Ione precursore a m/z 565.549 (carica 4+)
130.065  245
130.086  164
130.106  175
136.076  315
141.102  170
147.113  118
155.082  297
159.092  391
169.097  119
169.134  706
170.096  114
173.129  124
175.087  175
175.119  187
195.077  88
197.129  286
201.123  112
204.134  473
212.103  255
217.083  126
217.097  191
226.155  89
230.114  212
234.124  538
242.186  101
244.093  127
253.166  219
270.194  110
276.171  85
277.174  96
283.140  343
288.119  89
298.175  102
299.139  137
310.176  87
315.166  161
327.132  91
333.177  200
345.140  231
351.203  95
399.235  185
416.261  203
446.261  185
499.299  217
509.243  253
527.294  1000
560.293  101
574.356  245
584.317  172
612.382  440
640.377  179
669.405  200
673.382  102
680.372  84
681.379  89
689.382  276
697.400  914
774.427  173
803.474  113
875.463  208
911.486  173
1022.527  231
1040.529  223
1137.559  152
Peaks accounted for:
- 130.09: y1-17
- 147.11: y1
- 159.09: imm W
- 253.17: b2-17
- 270.19: b2
- 298.18: internal-PVT
- 315.17: y2-18
- 327.13: internal-TQD-18
- 333.18: y2
- 345.14: internal-TQD
- 399.24: b3
- 446.26: y3
- 499.30: a4
- 527.29: b4
- 574.36: y4
- 612.38: a5
- 640.38: b5
- 669.41: a6
- 680.37: b6-17
- 689.38: y5
- 697.40: b6
- 875.46: y6
- 1022.53: y7
- 1137.56: y8
Rank 1: LREQLGPVTQDFWDKLE[Carbamidomethyl]K (confidence 0.65); or LREQLGPVTQDFWDKLEK[Carbamidomethyl] (confidence 0.10)
Precursor neutral mass: 2258.167 Da

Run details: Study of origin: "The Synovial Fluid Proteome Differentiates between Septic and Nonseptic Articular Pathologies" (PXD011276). The sample analysed here came from Equus caballus. Experimental condition: material: synovial fluid; health: osteoarthritis; extract: ProteoMiner low-abundance protein enrichment, on-bead tryptic digest. The proteins had been digested by trypsin. The mass spectrometer used for acquisition was Q Exactive.